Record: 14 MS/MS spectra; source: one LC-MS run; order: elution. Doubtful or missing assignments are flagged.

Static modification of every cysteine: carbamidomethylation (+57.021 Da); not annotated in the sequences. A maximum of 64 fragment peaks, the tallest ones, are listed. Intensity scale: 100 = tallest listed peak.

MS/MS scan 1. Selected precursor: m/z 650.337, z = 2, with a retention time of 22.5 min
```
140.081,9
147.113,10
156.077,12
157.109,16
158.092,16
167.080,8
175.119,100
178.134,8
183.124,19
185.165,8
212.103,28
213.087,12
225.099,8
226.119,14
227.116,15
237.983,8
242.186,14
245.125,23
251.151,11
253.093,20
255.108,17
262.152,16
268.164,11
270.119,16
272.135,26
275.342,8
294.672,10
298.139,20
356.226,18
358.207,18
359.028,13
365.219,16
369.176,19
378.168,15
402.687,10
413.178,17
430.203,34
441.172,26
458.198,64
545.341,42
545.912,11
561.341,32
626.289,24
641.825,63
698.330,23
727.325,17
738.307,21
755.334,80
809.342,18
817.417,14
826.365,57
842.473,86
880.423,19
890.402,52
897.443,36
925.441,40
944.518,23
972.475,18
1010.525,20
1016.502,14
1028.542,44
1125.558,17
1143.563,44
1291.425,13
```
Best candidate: RDGEPAEAVLSR (secure)
Residues the ladder does not order: G3-E4, P5-A6
Peak identities:
y_1-18	157.109
y_1-17	158.092
y_1	175.119
y_2-17	245.125
b_2-17	255.108
y_2	262.152
b_2	272.135
EPA internal	298.139
y_3-17	358.207
PAEA internal	369.176
b_7(2+)	378.168
a_4	430.203
b_4-17	441.172
b_4	458.198
y_5	545.341
b_6	626.289
prec-17(2+)	641.825
b_7-17	738.307
b_7	755.334
b_8-17	809.342
b_8	826.365
y_8	842.473
a_9	897.443
b_9	925.441
y_10-18	1010.525
y_10	1028.542
b_11	1125.558
y_11	1143.563

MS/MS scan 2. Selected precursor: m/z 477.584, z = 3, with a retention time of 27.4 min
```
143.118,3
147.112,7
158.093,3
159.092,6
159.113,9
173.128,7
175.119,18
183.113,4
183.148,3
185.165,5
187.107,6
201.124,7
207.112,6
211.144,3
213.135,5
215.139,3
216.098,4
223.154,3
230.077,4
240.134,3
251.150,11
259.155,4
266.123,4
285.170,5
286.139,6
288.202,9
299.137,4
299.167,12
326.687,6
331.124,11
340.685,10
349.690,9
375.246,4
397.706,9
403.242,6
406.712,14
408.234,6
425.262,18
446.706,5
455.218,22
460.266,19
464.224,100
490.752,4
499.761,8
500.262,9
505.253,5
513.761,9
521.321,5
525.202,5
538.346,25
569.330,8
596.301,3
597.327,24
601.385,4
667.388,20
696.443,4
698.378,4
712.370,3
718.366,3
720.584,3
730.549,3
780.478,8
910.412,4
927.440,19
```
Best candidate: RFVGHTNDVLSVS (secure)
Residues the ladder does not order: R1-V3, L10-S13
Peak identities:
LS-28 internal	173.128
LS-18 internal	183.113
y_2-18	187.107
LS internal	201.124
TN internal	216.098
ND internal	230.077
b_5(2+)	299.167
TND internal	331.124
b_6-18(2+)	340.685
b_6(2+)	349.690
a_3	375.246
b_7-18(2+)	397.706
b_3	403.242
b_7(2+)	406.712
b_8-18(2+)	455.218
b_4	460.266
b_8(2+)	464.224
b_9-17(2+)	505.253
b_9(2+)	513.761
a_5	569.330
b_5	597.327
b_6	698.378
b_8-17	910.412
b_8	927.440

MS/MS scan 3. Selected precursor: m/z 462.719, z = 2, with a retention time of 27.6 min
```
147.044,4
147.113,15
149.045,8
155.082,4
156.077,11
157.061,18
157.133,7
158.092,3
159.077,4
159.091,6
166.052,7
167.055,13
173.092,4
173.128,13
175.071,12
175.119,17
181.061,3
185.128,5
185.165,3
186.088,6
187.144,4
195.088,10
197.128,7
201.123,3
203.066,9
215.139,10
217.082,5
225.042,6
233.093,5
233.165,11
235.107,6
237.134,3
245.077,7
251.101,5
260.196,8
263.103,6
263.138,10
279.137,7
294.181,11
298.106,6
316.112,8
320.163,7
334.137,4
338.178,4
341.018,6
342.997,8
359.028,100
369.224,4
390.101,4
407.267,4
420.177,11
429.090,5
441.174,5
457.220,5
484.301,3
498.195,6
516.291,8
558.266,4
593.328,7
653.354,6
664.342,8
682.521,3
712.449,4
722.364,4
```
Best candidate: SDEADFIK (favoured)
Peak identities:
y_1	147.113
a_2	175.071
b_2	203.066
y_2	260.196
y_3	407.267
y_5	593.328
y_6	722.364

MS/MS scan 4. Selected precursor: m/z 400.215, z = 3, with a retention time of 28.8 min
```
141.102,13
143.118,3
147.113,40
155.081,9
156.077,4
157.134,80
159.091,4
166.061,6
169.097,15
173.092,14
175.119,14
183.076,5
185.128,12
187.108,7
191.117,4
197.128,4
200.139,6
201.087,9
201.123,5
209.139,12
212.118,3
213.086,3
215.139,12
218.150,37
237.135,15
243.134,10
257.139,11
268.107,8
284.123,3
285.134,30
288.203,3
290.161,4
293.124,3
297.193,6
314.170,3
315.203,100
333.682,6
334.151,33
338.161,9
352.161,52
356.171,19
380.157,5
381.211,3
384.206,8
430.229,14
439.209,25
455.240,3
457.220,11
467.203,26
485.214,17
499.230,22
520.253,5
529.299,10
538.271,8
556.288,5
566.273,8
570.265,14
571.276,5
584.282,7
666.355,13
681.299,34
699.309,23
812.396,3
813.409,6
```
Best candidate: ALEAFHVDPAK selected as M+1 (secure)
Residues the ladder does not order: A1-L2, A4-F5
Peak identities:
y_1	147.113
a_2	157.134
b_2	185.128
y_2-18	200.139
y_2-17	201.123
y_2	218.150
DPA internal	284.123
y_3-18	297.193
b_3	314.170
y_3	315.203
y_6(2+)	333.682
HVD internal	352.161
AFH internal	356.171
FHV internal	384.206
y_4	430.229
AFHV internal	455.240
EAFH internal	485.214
FHVD internal	499.230
y_5	529.299
y_6	666.355

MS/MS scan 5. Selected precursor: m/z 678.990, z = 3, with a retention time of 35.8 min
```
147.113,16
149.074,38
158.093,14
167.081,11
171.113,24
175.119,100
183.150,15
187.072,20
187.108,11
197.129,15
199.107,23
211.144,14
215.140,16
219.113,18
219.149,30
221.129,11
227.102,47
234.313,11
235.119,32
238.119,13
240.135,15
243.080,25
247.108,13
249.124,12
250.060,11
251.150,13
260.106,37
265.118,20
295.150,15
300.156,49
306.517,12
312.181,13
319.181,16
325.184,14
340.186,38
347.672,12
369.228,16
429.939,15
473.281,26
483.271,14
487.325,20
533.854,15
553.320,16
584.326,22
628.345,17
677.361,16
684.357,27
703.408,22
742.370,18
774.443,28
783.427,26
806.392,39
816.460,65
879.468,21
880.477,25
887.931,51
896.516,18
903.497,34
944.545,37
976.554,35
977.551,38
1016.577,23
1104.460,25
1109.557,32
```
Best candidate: MQYEEGERDLVMLQHR selected as M+1 (secure)
Residues the ladder does not order: M1-Q2, G6-E7, R8-D9, L13-Q14
Peak identities:
y_1-17	158.093
y_1	175.119
b_2-17	243.080
b_2	260.106
y_2-17	295.150
y_2	312.181
y_4	553.320
y_9(2+)	584.326
y_11(2+)	677.361
y_5	684.357
y_6	783.427
y_13(2+)	806.392
y_14(2+)	887.931
y_7	896.516

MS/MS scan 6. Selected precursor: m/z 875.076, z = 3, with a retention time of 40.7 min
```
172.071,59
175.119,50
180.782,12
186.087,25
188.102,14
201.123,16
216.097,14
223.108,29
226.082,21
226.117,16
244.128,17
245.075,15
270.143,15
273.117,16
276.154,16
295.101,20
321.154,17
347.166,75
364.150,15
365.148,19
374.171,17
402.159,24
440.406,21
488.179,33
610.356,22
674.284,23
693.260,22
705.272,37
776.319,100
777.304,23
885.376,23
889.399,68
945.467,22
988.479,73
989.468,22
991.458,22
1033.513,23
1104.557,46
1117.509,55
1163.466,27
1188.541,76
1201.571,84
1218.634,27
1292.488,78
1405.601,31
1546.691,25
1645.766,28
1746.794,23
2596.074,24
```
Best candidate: DDTDRAPNYDELLAAQETAKEEK selected as M+1 (probable)
Residues the ladder does not order: D1-A6, P7-N8, Y9-D10, A15-E21, E22-K23
Peak identities:
y_2	276.154
b_6	674.284
b_8	885.376
y_8-17	945.467
y_9	1033.513
y_10	1104.557
b_10	1163.466
b_11	1292.488
b_12	1405.601

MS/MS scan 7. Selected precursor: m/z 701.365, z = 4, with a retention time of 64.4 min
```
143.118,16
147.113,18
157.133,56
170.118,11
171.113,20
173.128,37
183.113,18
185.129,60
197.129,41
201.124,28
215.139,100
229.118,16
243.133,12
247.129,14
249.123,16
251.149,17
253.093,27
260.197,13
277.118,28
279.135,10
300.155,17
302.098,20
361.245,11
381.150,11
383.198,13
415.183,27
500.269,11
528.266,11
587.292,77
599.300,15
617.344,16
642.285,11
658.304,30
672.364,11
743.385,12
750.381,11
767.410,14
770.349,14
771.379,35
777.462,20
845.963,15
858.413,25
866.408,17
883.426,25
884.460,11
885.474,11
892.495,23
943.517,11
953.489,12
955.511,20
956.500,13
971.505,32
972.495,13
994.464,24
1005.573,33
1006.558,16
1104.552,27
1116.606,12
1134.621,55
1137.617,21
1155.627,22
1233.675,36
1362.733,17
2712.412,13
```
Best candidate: EIFELHDQVGTGLEVEIDRPYTLK selected as M+1 (probable)
Residues the ladder does not order: E1-I2, F3-V9, G10-L13, R19-Y21
Peak identities:
y_1	147.113
a_2	215.139
b_2	243.133
y_2	260.197
GLE internal	300.155
y_3	361.245
HDQ internal	381.150
y_10(2+)	617.344
y_6	777.462
y_15(2+)	845.963
b_7-18	866.408
y_7	892.495
b_8-18	994.464
y_8	1005.573
y_9-18	1116.606
y_9	1134.621
y_10	1233.675
y_11	1362.733

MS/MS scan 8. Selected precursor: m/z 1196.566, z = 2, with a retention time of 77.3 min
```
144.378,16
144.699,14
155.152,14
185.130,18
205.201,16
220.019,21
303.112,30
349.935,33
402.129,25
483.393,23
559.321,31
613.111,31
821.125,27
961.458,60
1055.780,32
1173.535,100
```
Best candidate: ACALLDDFAQLPDGDETVVGER selected as M+1 (uncertain)
Peak identities:
AL internal	185.130
b_3	303.112
y_5	559.321
y_9	961.458
y_11	1173.535

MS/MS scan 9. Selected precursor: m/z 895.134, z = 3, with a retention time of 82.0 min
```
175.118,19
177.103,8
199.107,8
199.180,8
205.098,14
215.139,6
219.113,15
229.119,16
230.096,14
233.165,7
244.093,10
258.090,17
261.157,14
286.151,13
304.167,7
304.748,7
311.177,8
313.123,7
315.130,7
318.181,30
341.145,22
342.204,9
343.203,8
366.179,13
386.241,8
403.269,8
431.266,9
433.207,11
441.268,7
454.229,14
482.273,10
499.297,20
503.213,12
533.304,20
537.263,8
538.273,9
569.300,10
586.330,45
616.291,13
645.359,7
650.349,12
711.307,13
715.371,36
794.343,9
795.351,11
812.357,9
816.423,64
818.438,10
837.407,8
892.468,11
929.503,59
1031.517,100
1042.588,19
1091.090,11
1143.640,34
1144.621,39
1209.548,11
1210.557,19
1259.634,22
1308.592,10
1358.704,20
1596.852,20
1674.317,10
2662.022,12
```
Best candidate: STAQDLLVPCPENLTILTESPVQR selected as M+2 (probable)
Residues the ladder does not order: S1-D5, L7-C10, P11-L14, P21-Q23
Peak identities:
y_1	175.118
y_2-17	286.151
AQD internal	315.130
PEN internal	341.145
DLL internal	342.204
DLLV internal	441.268
PENL internal	454.229
y_4-17	482.273
y_4	499.297
b_5	503.213
y_5-17	569.300
y_5	586.330
b_6	616.291
PCPENL internal	711.307
y_6	715.371
y_7	816.423
y_8	929.503
y_9	1042.588
y_10	1143.640
y_14	1596.852

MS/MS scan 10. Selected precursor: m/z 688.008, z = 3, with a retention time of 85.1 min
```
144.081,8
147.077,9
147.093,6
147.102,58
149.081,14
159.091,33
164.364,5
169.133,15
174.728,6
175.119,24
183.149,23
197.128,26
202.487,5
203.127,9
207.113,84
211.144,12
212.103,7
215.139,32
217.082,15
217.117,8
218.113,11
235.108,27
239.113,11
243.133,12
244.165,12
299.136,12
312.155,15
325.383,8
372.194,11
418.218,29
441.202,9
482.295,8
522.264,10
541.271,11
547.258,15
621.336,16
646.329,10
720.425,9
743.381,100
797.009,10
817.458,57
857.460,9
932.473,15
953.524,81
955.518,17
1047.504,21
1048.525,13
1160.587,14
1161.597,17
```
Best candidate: EISEWSQTFPLPVEGWR selected as M+1 (probable)
Residues the ladder does not order: E1-I2, S3-F9, P10-L11, G15-W16
Peak identities:
imm(W)	159.091
y_1	175.119
a_2	215.139
b_2	243.133
b_3-18	312.155
y_6(2+)	372.194
y_3	418.218
y_4	547.258
y_5	646.329
y_6	743.381
y_8	953.524

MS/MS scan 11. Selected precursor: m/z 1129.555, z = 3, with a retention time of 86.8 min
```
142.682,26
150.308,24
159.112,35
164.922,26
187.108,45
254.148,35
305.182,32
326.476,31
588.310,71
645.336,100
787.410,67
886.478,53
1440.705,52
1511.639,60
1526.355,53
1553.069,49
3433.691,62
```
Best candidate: SVEYEDRETGETNIIYSVTDVVVAAGPWTGK selected as M+1 (uncertain)
Peak identities:
a_2	159.112
b_2	187.108
y_3	305.182
y_5	588.310
y_6	645.336
y_8	787.410
y_9	886.478

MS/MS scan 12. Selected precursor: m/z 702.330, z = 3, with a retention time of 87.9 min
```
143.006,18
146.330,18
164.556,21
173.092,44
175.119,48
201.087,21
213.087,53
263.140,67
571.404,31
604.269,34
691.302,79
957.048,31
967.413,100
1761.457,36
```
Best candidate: AEDAPDVLNLVFESAENDR selected as M+1 (uncertain); or AEDAPDVLN[+0.9840]LVFESAENDR (outside chance)
The 1 Da shift has two readings: isotope or deamidation.
Peak identities under the best match:
a_2	173.092
y_1	175.119
b_2	201.087
PD internal	213.087
y_5	604.269
y_6	691.302
y_8	967.413

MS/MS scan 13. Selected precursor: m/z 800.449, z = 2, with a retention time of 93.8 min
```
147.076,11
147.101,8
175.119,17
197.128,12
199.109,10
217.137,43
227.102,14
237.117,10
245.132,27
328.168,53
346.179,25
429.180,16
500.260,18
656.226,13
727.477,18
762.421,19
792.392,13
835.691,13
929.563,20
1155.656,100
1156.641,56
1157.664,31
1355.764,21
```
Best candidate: MLTVPEMAVLIGGLR (probable)
Residues the ladder does not order: M1-L2, P5-E6, M7-A8, V9-L14
Peak identities:
y_1	175.119
VP internal	197.128
PE-28 internal	199.109
a_2	217.137
PE internal	227.102
b_2	245.132
b_3-18	328.168
b_3	346.179
PEMA internal	429.180
y_7	727.477
y_9	929.563
y_11	1155.656
y_13	1355.764

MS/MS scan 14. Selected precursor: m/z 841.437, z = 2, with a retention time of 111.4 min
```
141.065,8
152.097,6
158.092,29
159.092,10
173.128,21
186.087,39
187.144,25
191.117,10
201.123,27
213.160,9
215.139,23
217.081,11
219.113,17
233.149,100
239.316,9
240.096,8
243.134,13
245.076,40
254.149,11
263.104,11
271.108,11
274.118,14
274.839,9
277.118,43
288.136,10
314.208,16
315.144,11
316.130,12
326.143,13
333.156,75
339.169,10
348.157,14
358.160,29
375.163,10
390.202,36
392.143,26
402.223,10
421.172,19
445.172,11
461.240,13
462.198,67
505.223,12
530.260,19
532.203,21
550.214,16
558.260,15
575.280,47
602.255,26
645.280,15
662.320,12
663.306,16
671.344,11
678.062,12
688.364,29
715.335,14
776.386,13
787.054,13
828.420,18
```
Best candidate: NAFELISAFDELVTL (probable)
Residues the ladder does not order: N1-A2, S7-V13, T14-L15
Peak identities:
a_2	158.092
IS-28 internal	173.128
b_2	186.087
AF-28 internal	191.117
IS internal	201.123
LV internal	213.160
y_2-18	215.139
DE-28 internal	217.081
AF internal	219.113
y_2	233.149
EL internal	243.134
DE internal	245.076
FD internal	263.104
FE internal	277.118
y_3-18	314.208
b_3-18	315.144
b_3-17	316.130
b_3	333.156
AFE internal	348.157
DEL internal	358.160
FEL internal	390.202
FDE internal	392.143
SAFD internal	421.172
b_4-17	445.172
AFEL internal	461.240
b_4	462.198
b_5-17	558.260
b_5	575.280
b_6-17	671.344
b_6	688.364
b_8-18	828.420

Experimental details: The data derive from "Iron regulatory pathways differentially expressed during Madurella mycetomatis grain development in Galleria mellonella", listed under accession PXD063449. The sample was prepared from Madurella mycetomatis. Sample details: strain: MM55; material: mycelia; treatment: iron limitation; time: 7 days; medium: iron-deplete yeast nitrogen base with glucose and glutamine, pH 6.5; extract: SDS lysate, FASP tryptic digest. Peptides were produced with trypsin as the protease. Acquisition: HCD on Q Exactive.